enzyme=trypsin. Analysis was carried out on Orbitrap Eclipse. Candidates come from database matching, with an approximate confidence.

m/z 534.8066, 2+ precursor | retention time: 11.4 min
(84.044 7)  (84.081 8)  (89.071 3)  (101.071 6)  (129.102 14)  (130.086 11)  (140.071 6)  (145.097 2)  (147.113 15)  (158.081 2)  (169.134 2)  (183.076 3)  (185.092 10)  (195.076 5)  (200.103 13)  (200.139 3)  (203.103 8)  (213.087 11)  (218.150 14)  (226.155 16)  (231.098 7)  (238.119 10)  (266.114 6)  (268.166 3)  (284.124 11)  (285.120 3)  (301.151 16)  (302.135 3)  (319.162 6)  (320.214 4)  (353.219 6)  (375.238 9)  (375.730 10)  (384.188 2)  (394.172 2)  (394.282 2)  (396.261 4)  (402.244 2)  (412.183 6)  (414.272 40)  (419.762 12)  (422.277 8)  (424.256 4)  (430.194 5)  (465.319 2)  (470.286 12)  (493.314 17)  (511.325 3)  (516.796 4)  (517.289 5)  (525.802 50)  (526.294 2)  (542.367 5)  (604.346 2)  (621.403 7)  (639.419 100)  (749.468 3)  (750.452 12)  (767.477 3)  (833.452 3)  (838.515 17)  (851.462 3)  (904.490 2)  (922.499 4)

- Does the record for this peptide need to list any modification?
  Negative.

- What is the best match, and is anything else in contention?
  ETAQPKPVAK (99%)

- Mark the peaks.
  84.044 (E-H2O immonium) | 84.081 (K-NH3 immonium) | 101.071 (Q immonium) | 129.102 (y1-H2O+) | 130.086 (y1-NH3+) | 147.113 (y1+) | 200.103 (internal AQ) | 200.139 (y2-H2O+) | 203.103 (a2+) | 213.087 (b2-H2O+) | 218.150 (y2+) | 226.155 (internal PK) | 231.098 (b2+) | 268.166 (internal PVA) | 284.124 (b3-H2O+) | 301.151 (internal TAQ) | 302.135 (b3+) | 320.214 (y6++) | 375.730 (y7-NH3++) | 396.261 (y4-H2O+) | 412.183 (b4-H2O+) | 414.272 (y4+) | 419.762 (y8++) | 422.277 (internal PKPV) | 430.194 (b4+) | 470.286 (y9++) | 493.314 (internal PKPVA) | 525.802 (p-H2O++) | 526.294 (p-NH3++) | 542.367 (y5+) | 639.419 (y6+) | 750.452 (y7-NH3+) | 767.477 (y7+) | 833.452 (b8-H2O+) | 838.515 (y8+) | 851.462 (b8+) | 904.490 (b9-H2O+) | 922.499 (b9+)

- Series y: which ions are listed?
  y1, y2, y4, y5, y6, y7, y8 and y9.

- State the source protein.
  Protein TIC 62 (KIW84_074351, A0A9D4VSJ8, Pisum sativum), residues 373 to 382.